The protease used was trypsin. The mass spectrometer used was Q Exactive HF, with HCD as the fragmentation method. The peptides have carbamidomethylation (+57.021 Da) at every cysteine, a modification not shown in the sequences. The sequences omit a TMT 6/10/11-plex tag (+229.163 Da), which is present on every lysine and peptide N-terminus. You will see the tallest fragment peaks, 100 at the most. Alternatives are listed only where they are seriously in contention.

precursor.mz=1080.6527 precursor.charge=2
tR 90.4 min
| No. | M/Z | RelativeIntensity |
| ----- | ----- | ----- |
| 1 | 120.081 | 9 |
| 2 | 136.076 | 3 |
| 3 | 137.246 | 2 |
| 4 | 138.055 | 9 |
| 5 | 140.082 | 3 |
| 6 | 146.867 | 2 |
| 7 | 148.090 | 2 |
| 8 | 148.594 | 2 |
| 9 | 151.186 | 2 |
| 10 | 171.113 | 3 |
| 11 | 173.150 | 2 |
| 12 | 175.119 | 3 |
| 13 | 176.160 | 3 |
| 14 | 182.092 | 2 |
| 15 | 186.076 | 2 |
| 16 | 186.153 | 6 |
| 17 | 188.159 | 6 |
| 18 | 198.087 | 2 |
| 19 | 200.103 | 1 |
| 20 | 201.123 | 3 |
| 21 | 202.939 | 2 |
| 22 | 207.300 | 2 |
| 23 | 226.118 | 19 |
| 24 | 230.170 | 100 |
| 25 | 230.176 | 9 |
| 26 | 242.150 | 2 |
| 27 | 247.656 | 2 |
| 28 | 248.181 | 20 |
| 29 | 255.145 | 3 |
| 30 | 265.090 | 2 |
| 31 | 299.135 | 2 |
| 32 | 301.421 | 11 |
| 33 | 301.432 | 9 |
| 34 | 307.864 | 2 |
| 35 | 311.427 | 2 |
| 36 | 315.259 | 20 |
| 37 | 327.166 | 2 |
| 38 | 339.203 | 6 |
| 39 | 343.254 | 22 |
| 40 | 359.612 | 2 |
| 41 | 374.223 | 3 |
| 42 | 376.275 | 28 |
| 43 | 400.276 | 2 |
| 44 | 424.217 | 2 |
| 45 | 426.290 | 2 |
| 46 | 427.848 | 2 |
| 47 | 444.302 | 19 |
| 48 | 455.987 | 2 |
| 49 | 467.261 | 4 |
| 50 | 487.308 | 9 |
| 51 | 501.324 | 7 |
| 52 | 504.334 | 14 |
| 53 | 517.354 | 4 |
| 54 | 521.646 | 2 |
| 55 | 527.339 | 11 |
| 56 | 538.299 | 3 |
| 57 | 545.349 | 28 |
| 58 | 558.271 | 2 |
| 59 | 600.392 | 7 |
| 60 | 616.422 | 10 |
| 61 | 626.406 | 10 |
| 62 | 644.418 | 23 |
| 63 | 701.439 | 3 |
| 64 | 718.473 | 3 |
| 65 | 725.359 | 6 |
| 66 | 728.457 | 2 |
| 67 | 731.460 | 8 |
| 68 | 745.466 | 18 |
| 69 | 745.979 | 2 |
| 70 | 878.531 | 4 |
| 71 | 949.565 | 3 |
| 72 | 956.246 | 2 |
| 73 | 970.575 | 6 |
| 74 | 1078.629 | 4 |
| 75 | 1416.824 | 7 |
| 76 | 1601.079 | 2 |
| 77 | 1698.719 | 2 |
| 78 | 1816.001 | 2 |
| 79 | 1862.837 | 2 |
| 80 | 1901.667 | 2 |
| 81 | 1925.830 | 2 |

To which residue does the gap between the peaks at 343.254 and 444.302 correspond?
Between the peaks lies a gap of 101.048, matching threonine (T), for which the residue mass is 101.048.

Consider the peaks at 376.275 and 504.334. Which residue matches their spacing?
Here the gap is 128.059, a match for glutamine (Q) with its residue mass of 128.059.

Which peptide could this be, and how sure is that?
ITTVTPQIQAFNLQK, probability 90%

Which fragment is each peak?
376.28 y(1), 504.33 y(2), 731.46 y(4), 878.53 y(5), 949.57 y(6), 343.25 b(1), 444.30 b(2), 545.35 b(3), 644.42 b(4), 745.47 b(5), 970.58 b(7), 487.31 y(2)-NH3, 600.39 y(3)-NH3, 426.29 b(2)-H2O, 527.34 b(3)-H2O, 626.41 b(4)-H2O, 315.26 a(1), 517.35 a(3), 616.42 a(4), 200.10 int. QA, 201.12 int. TV, 226.12 int. PQ, 242.15 int. QI, 327.17 int. TPQ, 339.20 int. PQI, 467.26 int. PQIQ, 538.30 int. PQIQA, 120.08 immonium F, 230.17 whole tag

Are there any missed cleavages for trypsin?
No.

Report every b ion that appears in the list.
b1, b2, b3, b4, b5 and b7.

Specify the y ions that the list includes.
y1, y2, y4, y5 and y6.

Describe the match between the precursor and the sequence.
The theoretical m/z is 1080.6433, which gives an error of +8.7 ppm.